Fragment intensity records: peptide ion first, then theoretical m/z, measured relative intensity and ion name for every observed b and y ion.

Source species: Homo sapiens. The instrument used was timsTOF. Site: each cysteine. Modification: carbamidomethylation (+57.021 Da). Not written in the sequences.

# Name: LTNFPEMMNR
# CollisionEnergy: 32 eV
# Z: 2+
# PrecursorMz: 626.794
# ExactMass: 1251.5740
[329.18,10] b3;[420.20,9] y3;[476.25,12] b4;[551.24,15] y4;[573.30,20] b5;
[680.29,28] y5;[702.35,5] b6;[777.34,100] y6;[924.41,25] y7;[1038.45,40] y8;
[1139.50,17] y9
END

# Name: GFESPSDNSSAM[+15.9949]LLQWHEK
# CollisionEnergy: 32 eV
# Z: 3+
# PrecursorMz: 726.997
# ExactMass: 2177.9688
[205.10,37] b2;[334.14,24] b3;[413.21,31] y3;[420.72,38] y6^2;[421.17,40] b4;
[550.78,17] y8^2;[586.30,24] y9^2;[599.29,22] y4;[720.28,28] b7;[727.35,19] y5;
[730.35,50] y12^2;[787.87,22] y13^2;[831.38,17] y14^2;[840.44,31] y6;[879.91,39] y15^2;
[923.43,39] y16^2;[953.52,15] y7;[987.95,100] y17^2;[1100.56,18] y8;[1171.59,23] y9;
[1258.62,32] y10
END

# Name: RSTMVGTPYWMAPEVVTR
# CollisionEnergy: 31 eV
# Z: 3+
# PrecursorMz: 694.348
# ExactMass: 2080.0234
[350.70,65] y6^2;[474.30,57] y4;[575.30,49] b5;[590.28,35] b10^2;[603.35,30] y5;
[632.32,46] b6;[655.80,66] b11^2;[674.84,44] y11^2;[691.32,48] b12^2;[700.40,100] y6;
[733.37,76] b7;[771.44,27] y7;[868.93,38] y15^2;[902.48,32] y8;[993.48,41] b9;
[1088.56,52] y9;[1179.56,39] b10;[1251.62,56] y10;[1449.72,21] y12
END